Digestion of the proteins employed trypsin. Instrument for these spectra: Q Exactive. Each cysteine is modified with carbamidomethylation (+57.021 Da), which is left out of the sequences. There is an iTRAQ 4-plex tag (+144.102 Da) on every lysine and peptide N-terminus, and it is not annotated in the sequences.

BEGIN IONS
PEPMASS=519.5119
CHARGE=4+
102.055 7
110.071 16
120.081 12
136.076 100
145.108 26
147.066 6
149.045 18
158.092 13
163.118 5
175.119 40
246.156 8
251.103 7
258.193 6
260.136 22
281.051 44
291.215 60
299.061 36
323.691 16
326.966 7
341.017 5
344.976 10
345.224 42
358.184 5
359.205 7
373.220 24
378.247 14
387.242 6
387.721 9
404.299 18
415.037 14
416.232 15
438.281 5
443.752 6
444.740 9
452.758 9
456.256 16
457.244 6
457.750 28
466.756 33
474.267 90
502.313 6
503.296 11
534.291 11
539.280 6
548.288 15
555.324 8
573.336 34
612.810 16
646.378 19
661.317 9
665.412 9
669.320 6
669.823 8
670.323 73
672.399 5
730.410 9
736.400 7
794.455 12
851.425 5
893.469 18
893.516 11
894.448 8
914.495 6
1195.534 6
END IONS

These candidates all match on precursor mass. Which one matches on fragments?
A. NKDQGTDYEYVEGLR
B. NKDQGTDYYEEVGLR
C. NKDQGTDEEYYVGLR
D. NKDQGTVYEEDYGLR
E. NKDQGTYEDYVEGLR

Option E: NKDQGTYEDYVEGLR. The matched b and y ions number 11 for A, 8 for B, 7 for C, 7 for D and 14 for E.

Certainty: 99%
Marked peaks:
Y immonium: 136.08
y4: 474.27
b9^2+: 670.32
y3: 345.22
y1: 175.12
y5: 573.34
b6^2+: 466.76
b6-18^2+: 457.75
cleaved tag: 145.11
b3: 646.38
b3^2+: 323.69
b8^2+: 612.81
y4-18: 456.26
b5^2+: 416.23
b7^2+: 548.29
y1-17: 158.09
b4^2+: 387.72
b9-18^2+: 661.32
y5-18: 555.32
E immonium: 102.06
y6: 736.40
b6-18: 914.50
b7-18^2+: 539.28
y4-17: 457.24
y7: 851.43